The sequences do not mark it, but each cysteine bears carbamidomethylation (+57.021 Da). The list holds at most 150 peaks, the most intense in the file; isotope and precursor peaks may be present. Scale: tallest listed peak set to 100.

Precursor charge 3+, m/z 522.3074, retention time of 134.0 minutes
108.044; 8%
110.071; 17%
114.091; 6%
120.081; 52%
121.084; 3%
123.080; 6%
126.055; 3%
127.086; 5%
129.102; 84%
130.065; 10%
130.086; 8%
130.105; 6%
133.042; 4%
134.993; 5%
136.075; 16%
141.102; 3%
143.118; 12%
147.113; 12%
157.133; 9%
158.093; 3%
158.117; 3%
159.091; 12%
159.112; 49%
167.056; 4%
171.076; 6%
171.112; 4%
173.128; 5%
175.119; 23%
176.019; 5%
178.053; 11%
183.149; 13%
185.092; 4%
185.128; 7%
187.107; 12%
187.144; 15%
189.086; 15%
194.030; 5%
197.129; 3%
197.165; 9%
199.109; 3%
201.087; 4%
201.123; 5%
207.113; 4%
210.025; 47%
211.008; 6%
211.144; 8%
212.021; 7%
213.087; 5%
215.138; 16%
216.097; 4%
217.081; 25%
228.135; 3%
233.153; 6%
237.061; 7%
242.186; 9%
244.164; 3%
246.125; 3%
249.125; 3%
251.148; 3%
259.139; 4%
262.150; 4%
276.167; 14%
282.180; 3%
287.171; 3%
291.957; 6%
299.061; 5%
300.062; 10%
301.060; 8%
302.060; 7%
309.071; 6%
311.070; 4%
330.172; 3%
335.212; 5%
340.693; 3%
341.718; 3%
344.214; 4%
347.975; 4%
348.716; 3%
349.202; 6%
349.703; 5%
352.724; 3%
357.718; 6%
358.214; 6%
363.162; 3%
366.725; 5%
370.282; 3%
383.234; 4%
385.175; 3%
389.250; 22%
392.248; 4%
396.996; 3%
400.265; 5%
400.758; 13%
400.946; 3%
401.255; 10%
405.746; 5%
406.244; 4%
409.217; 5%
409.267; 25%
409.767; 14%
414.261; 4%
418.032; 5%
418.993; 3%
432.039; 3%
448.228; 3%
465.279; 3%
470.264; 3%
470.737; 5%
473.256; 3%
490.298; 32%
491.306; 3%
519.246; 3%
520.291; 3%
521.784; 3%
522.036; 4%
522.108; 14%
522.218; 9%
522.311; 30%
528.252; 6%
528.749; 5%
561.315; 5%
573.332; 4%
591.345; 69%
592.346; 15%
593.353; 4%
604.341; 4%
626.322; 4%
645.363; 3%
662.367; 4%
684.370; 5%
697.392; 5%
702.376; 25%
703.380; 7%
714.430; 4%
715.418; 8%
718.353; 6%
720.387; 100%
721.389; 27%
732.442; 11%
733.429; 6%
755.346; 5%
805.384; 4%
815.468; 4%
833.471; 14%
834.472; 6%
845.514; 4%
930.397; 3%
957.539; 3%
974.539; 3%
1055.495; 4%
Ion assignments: immonium F (120.081), immonium F 13C (121.084), y(1)-NH3+ (158.093), y(1)+ (175.119), b(2)+ (242.186), y(2)-NH3+ (259.139), y(2)+ (276.167), y(5)-H2O++ (287.171), b(6)-H2O++ (357.718), b(6)-NH3++ (358.214), b(6)++ (366.725), b(3)+ (370.282), y(3)+ (389.250), b(7)-H2O++ (414.261), y(4)+ (490.298), y(5)-H2O+ (573.332), y(5)+ (591.345), y(5)+ 13C (592.346), y(5)+ 13C2 (593.353), y(11)++ (662.367), y(6)-H2O+ (702.376), y(6)-H2O+ 13C (703.380), b(6)-H2O+ (714.430), b(6)-NH3+ (715.418), y(6)+ (720.387), y(6)+ 13C (721.389), b(6)+ (732.442), y(7)-H2O+ (815.468), y(7)+ (833.471), y(7)+ 13C (834.472), b(8)-NH3+ (957.539)
Plausible peptides:
* KIKFNTLETTLTR | 99%
Modifications: none
Cleavages seen: 9 of 12
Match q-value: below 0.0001
Residues the ladder does not order: K1-I2, F4-T6

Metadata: Derived from Arabidopsis thaliana. The sample: material: seedlings, GFP immunoprecipitate. Protease for the digest: trypsin. Data acquired on Q Exactive Plus.